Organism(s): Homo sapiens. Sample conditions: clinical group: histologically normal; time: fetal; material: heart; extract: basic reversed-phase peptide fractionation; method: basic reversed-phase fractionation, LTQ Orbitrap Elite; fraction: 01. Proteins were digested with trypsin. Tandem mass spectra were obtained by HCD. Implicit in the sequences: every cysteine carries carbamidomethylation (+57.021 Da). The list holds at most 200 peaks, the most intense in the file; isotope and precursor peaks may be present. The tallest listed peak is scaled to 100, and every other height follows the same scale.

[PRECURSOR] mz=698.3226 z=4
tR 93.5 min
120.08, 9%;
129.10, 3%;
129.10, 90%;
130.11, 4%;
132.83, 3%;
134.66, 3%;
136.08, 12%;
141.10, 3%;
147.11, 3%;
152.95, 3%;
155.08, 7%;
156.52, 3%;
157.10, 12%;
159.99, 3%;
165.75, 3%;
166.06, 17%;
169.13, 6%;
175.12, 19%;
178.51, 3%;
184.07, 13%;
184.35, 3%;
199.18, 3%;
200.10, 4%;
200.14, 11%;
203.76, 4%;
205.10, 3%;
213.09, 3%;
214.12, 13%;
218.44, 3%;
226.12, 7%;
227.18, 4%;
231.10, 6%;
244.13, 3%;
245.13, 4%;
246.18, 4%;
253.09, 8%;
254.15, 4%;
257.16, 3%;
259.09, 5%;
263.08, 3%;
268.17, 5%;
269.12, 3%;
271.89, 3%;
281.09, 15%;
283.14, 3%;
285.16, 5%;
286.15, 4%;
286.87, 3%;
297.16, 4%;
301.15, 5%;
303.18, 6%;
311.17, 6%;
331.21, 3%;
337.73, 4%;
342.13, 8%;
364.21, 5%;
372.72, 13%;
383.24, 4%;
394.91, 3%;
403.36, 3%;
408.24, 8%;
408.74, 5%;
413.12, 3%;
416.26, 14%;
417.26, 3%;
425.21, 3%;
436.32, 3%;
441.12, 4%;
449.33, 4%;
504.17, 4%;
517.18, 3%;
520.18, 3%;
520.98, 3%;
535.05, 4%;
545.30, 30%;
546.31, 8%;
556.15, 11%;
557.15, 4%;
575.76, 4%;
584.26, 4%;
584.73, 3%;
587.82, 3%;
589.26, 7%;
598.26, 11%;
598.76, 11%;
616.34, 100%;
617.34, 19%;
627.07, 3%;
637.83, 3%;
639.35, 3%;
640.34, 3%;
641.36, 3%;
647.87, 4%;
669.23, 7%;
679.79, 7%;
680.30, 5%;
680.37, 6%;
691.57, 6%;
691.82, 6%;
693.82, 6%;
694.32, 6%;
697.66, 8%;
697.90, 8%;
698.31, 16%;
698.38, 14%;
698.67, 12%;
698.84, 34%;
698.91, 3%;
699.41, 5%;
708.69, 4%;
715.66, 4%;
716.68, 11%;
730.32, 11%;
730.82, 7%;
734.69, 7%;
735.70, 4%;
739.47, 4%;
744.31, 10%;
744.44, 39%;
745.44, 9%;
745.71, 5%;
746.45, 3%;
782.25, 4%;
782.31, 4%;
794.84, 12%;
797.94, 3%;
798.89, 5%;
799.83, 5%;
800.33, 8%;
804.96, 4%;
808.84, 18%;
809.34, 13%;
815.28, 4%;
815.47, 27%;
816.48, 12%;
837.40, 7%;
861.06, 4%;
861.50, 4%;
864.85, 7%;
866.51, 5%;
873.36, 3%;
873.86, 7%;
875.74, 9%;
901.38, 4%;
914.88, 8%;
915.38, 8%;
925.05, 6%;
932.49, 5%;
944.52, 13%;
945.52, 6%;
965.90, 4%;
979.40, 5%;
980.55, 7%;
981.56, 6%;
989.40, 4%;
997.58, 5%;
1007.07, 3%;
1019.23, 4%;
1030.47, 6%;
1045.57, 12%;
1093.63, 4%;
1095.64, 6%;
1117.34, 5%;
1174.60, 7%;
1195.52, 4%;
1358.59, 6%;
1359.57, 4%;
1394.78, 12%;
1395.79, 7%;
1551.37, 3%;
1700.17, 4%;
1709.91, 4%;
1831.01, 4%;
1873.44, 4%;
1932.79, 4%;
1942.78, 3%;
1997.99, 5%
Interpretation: HDCDLLREQYEEEQ(+0.98)EAKAELQR [likely] / HDCDLLREQYEEEQEAKAELQR selected as M+1 [long shot]
Precursor neutral mass: 2789.261 Da
Matched peaks, assuming the first: 175.12 [y1], 303.18 [y2], 416.26 [y3], 545.30 [y4], 616.34 [y5], 744.44 [y6], 372.72 [y6++], 815.47 [y7], 408.24 [y7++], 944.52 [y8], 253.09 [b2], 413.12 [b3], 584.26 [b9++], 730.32 [b11++], 794.84 [b12++], 286.15 [y2-NH3], 364.21 [y6-NH3++], 575.76 [b9-NH3++], 914.88 [b14-H2O++], 979.40 [b15-H2O++], 693.82 [p-H2O++++], 517.18 [EEEQ(+0.98) internal], 136.08 [imm Y], 408.74 [y7++ isotope], 417.26 [y3 isotope], 546.31 [y4 isotope], 617.34 [y5 isotope], 730.82 [b11++ isotope], 745.44 [y6 isotope], 746.45 [y6 2nd isotope], 816.48 [y7 isotope], 915.38 [b14-H2O++ isotope], 945.52 [y8 isotope]